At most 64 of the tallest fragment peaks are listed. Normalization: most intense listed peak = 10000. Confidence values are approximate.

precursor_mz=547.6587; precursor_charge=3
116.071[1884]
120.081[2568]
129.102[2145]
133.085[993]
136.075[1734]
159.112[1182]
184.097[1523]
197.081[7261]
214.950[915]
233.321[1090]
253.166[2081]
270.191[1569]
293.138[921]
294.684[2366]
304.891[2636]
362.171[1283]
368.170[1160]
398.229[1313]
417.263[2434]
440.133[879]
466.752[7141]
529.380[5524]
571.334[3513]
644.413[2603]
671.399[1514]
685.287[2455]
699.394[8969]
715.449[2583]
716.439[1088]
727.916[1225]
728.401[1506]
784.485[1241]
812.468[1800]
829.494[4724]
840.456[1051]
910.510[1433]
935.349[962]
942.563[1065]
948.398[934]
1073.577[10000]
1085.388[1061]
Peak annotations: {"529.38": "y4", "644.41": "y5", "715.45": "y6", "829.49": "y7", "942.56": "y8", "270.19": "b2", "417.26": "b3", "571.33": "b5", "699.39": "b6", "812.47": "b7", "253.17": "b2-NH3", "398.23": "b7-NH3^2", "671.40": "a6", "784.49": "a7", "120.08": "immonium F"}
Top hit: LRFPGQLNADLRKL (0.99)
PTMs: none
Elemental formula: C74H125N23O19
Intensity explained: 43%
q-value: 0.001
Measured neutral mass: 1639.954 Da
Order not fixed by the main ion series: L1-R2, P4-G5, L11-L14

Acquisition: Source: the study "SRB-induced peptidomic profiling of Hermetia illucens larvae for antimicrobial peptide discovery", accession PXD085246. The sample was taken from Hermetia illucens. Whole larvae collected 24 h after injection were ground in liquid nitrogen and lysed in 8 M urea with protease inhibitor, sonicated and centrifuged; peptides were collected by ultrafiltration and analysed by EASY-nLC 1200 nanoLC-MS/MS on a Q Exactive HF-X. Recorded for this sample: material: whole larvae; time: fifth-instar larvae, 24 h after challenge; treatment: untreated control; extract: 8 M urea lysate, ultrafiltration filtrate (peptides). The peptides went into the measurement without being digested by a protease. Tandem mass spectra were obtained on Q Exactive HF-X by means of HCD fragmentation.